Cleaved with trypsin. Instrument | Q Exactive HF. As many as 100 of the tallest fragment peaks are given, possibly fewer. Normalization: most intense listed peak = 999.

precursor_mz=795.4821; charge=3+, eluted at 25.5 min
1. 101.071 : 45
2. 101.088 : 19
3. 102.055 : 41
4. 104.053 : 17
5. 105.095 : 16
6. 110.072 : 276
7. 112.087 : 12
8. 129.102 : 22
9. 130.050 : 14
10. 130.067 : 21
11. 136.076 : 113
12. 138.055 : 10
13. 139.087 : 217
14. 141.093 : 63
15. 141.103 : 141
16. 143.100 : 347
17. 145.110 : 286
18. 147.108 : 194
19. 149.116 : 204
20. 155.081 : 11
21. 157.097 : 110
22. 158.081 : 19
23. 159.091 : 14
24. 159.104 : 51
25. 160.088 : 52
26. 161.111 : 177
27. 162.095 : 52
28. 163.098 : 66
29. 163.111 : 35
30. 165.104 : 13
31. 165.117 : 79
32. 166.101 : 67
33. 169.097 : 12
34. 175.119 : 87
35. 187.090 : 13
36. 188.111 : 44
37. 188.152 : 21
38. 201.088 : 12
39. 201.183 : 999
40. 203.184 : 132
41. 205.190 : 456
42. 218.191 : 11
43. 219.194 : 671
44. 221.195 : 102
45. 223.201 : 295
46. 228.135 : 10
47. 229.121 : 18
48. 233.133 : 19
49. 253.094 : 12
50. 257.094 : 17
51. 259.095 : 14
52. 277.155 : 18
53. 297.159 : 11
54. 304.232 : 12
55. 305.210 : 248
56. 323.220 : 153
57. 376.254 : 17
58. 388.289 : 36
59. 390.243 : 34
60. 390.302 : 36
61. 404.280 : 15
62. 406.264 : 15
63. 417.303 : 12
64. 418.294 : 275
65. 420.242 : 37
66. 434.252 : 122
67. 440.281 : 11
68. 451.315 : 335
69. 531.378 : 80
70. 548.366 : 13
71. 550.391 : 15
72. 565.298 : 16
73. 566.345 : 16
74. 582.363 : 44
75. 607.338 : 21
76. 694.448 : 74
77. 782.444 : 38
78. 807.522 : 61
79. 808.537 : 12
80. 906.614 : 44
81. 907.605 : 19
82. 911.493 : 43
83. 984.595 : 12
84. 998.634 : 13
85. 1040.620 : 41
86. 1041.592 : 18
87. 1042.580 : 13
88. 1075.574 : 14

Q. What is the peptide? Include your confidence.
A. (+304.21)-IIYIVHDEVK(+304.21)DK(+304.21) (almost certain)

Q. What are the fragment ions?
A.
imm. E	102.055
imm. H	110.072
imm. Y	136.076
tag ion	305.210
a1	390.302
b1	418.294
y1	451.315
b2	531.378
y2	566.345
b3	694.448
b4	807.522
b5	906.614
y3	998.634

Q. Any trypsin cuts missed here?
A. 1, C-terminal to K10.